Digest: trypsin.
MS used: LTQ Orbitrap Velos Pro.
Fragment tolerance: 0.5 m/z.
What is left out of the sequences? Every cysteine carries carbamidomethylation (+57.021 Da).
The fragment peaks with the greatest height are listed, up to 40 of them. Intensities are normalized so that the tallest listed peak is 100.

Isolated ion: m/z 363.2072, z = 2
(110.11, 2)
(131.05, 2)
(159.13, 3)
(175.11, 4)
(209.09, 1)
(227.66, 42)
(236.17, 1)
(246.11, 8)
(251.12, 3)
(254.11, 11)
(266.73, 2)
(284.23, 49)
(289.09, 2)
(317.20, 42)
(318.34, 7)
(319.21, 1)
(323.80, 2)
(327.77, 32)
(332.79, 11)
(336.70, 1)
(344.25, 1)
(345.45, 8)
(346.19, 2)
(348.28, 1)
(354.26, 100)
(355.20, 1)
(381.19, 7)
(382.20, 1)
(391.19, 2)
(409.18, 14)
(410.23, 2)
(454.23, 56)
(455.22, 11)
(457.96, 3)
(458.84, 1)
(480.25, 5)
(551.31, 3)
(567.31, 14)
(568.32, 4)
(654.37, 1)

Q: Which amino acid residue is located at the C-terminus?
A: Arginine (R).

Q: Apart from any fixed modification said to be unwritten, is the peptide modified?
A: Nope.

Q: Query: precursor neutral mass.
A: That works out to 724.400 Da: (m/z − 1.00728) × 2.

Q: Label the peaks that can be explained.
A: 354.26 parent-H2O^2+ | 454.23 y4 | 284.23 y5^2+ | 317.20 y3 | 227.66 y4^2+ | 327.77 y6^2+ | 409.18 b4 | 567.31 y5 | 254.11 b3-H2O | 455.22 y4 iso1 | 246.11 y2 | 381.19 a4 | 480.25 b5 | 568.32 y5 iso1 | 175.11 y1 | 159.13 b2 | 551.31 b6 | 110.11 imm H | 410.23 b4 iso1

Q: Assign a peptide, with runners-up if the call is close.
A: ASLHAAR
Posterior probability: 99%